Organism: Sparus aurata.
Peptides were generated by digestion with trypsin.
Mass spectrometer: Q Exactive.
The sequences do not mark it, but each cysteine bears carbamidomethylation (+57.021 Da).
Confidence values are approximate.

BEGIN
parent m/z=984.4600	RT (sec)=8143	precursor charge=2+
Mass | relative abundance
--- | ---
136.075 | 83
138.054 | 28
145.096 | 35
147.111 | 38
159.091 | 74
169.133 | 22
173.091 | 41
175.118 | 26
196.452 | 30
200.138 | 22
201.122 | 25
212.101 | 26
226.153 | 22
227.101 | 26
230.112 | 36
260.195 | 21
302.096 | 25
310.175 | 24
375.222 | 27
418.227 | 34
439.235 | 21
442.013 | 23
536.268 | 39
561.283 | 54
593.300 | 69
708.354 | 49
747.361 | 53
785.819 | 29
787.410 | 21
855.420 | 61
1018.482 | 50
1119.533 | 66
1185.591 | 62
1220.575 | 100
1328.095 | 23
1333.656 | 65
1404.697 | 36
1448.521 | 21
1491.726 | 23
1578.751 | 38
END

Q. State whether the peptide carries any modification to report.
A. No, none.

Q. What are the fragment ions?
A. 147.111 is y1 +K; 260.195 is y2 +L; 375.222 is y3 +D; 561.283 is y5 +GE; 708.354 is y6 +F; 855.420 is y7 +F; 1018.482 is y8 +Y; 1119.533 is y9 +T; 1220.575 is y10 +T; 1333.656 is y11 +L; 1404.697 is y12 +A; 1491.726 is y13 +S; 1578.751 is y14 +S; 173.091 is b2 +TA; 230.112 is b3 +G; 212.101 is b3-H2O; 145.096 is a2; 302.096 is int(GED); 136.075 is imm(Y)

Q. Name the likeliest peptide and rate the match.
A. TAGCSSALTTYFFGEDLK, 99%

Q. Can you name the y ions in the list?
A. y1, y2, y3, y5, y6, y7, y8, y9, y10, y11, y12, y13 and y14.

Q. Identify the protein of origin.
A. Calcium uptake protein 1, mitochondrial (MICU1, A0A671YSS3), residues 285 to 302.